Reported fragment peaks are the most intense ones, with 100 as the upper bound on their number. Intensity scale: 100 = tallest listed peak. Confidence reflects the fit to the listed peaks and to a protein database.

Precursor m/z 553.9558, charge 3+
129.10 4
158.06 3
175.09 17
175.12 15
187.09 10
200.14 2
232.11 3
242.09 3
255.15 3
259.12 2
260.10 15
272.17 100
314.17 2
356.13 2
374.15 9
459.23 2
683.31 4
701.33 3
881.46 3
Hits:
1. WMQLGC[Carbamidomethyl]RGLAKSPR (30%)
2. another sequence or form (70%)
Explained peaks:
ion	m/z
y2	272.17
y1	175.12
y2-NH3	255.15
int. AK	200.14

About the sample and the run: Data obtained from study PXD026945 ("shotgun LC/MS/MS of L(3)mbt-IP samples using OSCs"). The sample is from Drosophila melanogaster. Digest: trypsin. The instrument was Q Exactive Plus, and the fragmentation method was HCD.